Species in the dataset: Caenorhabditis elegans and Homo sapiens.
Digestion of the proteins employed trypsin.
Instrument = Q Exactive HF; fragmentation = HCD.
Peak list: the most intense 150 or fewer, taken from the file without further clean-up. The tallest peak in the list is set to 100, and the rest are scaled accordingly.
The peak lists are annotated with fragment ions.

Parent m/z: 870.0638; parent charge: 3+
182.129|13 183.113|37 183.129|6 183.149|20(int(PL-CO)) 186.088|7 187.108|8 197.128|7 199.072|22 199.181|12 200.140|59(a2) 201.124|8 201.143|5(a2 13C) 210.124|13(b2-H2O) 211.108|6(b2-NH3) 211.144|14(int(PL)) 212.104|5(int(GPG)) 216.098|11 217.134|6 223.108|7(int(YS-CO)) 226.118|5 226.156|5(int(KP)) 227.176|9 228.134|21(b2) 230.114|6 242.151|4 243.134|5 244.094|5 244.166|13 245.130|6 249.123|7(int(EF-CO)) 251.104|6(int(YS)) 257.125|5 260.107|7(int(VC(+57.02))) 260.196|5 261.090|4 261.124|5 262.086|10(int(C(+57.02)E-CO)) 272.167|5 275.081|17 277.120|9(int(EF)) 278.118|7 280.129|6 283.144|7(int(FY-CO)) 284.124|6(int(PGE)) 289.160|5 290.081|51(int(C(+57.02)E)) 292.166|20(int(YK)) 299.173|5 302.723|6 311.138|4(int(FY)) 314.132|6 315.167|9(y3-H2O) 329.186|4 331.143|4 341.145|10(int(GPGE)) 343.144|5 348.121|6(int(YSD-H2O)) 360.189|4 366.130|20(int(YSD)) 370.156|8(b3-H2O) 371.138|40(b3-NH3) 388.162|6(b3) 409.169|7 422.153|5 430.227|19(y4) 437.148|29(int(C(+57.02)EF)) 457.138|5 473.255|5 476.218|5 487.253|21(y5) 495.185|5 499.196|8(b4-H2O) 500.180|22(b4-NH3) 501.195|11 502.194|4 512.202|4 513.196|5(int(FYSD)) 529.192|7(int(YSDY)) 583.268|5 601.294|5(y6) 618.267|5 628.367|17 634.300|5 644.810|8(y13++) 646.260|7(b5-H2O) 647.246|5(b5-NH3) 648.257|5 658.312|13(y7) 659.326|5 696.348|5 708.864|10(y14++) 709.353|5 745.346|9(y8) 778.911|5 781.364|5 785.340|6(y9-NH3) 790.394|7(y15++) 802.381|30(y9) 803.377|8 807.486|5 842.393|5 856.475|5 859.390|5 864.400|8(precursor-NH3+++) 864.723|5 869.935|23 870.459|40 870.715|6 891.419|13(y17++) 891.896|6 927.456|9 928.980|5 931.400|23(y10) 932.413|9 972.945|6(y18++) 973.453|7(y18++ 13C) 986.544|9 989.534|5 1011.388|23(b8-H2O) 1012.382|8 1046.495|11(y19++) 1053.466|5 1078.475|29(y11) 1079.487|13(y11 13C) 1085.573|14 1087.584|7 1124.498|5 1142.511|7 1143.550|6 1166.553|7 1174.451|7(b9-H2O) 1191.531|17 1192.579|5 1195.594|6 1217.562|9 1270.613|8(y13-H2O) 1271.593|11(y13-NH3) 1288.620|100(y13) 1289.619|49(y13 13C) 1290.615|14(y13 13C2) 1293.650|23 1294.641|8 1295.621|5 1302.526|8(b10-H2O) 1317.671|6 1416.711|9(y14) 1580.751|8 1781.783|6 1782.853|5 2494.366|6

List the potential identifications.
QVC(+57.02)EFYSDYKPLFEGSGNGPGEK (confidence 0.99)

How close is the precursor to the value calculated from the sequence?
+4.1 ppm, based on a calculated m/z of 870.0602.